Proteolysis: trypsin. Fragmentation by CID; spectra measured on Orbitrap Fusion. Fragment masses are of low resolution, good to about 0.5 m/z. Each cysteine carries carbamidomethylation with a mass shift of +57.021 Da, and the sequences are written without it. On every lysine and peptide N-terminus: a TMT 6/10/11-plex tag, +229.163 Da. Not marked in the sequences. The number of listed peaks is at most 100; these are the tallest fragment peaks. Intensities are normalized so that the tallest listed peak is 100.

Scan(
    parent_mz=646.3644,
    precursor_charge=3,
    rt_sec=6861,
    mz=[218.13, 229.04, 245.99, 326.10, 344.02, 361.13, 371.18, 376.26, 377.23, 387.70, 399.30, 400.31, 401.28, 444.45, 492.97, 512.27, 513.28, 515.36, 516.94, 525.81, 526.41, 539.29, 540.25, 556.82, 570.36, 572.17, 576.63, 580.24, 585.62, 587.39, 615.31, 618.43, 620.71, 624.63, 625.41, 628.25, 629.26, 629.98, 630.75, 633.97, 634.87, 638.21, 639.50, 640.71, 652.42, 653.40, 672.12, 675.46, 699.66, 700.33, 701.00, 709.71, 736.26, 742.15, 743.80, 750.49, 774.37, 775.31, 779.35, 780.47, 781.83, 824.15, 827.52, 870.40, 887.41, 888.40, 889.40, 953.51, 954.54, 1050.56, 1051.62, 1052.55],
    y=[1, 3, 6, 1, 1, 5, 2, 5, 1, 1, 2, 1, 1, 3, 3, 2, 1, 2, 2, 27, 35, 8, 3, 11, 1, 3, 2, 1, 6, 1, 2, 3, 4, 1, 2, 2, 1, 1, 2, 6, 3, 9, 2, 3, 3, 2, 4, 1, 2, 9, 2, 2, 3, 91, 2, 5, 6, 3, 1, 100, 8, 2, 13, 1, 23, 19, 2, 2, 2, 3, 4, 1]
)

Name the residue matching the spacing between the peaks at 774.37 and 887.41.
The separation is 113.04, consistent with leucine or isoleucine (L/I) at residue mass 113.08.

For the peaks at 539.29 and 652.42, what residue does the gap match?
A residue mass of 113.08, that of leucine or isoleucine (L/I), matches the observed gap of 113.13.

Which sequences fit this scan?
EASQELPPGFLYK
Estimated probability: 0.99

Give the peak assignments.
376.26 is y1 +K, 539.29 is y2 +Y, 652.42 is y3 +L, 1050.56 is y7, 525.81 is y7^2, 774.37 is b5, 887.41 is b6 +L, 444.45 is b6^2, 492.97 is b7^2 +P, 700.33 is b11^2, 638.21 is y9-H2O^2 or y9-NH3^2, 377.23 is y1 iso1, 540.25 is y2 iso1, 775.31 is b5 iso1

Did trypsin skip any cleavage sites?
None were missed.

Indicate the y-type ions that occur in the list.
y1, y2, y3 and y7.

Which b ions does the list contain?
b5, b6, b7 and b11.